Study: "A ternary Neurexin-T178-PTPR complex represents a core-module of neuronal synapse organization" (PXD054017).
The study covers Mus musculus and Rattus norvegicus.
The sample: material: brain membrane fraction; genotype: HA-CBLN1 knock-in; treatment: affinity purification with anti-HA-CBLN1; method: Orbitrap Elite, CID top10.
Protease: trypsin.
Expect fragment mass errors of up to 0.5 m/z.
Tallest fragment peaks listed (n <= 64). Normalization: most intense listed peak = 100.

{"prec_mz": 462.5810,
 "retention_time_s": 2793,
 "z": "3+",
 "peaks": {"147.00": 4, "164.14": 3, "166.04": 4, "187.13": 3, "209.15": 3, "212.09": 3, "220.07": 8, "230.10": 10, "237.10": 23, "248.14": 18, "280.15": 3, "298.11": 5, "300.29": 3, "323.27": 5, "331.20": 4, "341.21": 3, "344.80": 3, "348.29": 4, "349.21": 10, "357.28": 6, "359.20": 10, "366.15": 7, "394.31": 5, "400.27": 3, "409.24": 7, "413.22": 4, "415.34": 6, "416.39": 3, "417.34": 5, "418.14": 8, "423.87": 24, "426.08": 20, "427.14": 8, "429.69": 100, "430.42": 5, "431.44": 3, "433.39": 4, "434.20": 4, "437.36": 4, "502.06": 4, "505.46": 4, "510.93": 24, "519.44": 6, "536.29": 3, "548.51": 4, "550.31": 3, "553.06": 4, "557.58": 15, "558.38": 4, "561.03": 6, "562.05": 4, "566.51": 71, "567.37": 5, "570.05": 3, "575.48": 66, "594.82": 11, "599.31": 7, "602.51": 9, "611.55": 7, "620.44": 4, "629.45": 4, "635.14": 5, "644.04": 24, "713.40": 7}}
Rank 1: VHEGLHNHLTTK
Confidence: very high
PTMs: none; Precursor mass error: +0.0 ppm; Intensity explained: 61%; Bonds covered: 9 of 11; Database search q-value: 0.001; Cleavage: one end was not made by the enzyme
Labelled peaks: [(147.00, "y1"), (209.15, "a2"), (230.10, "y2-H2O"), (237.10, "b2"), (248.14, "y2"), (331.20, "y3-H2O"), (349.21, "y3"), (366.15, "b3"), (426.08, "y7²⁺"), (429.69, "y11³⁺"), (510.93, "y9²⁺"), (536.29, "b5"), (566.51, "y10-H2O²⁺"), (575.48, "y10²⁺"), (599.31, "y5"), (644.04, "y11²⁺"), (713.40, "y6")]